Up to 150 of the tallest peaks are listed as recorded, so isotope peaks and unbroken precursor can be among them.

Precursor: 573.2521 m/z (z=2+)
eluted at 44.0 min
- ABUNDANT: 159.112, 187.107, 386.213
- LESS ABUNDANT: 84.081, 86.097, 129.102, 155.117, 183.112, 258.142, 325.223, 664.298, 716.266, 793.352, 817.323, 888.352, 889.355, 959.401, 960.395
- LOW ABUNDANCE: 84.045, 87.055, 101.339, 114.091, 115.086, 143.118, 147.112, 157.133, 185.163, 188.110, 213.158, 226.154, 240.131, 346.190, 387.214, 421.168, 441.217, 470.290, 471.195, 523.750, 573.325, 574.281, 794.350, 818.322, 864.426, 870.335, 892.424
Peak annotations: y1 +K at 147.11; y3 +YM at 441.22; y5 +C(+57.02)D at 716.27; y6 +T at 817.32; y7 +A at 888.35; y8 +A at 959.40; b2 +SV at 187.11; b3 +A at 258.14; y1-H2O at 129.10; y7-H2O at 870.34; y8-H2O^2 at 471.20; b3-H2O at 240.13; a2 at 159.11; Imm-K-NH3 at 84.08; b2+i at 188.11; y6+i at 818.32; y7+i at 889.36
Best hit: SVAATC(+57.02)DYMK
Confidence: 99%
Alternative assignments: none
Modified residues: carbamidomethylation on C6
Molecular formula: C47H76N12O17S2
Calculated mass: 1144.4893 Da
Mass error: +0.3 ppm
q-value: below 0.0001
Protein: non-reducing end alpha-L-arabinofuranosidase (BATR1942_12120, A0ABN3ZCB6)
Residues: 268-277
Organism: Bacillus atrophaeus
Precursor neutral mass: 1144.490 Da
Order not shown by the fragments: S1-V2, C6-D7, Y8-M9

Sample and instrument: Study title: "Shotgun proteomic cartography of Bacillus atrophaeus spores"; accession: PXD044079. The material is from Bacillus atrophaeus ATCC 9372. Conditions of this sample: strain: ATCC 9372; material: spores; extract: SDS-PAGE single band, trypsin digest. Proteolysis: trypsin. Acquisition was done on Q Exactive HF.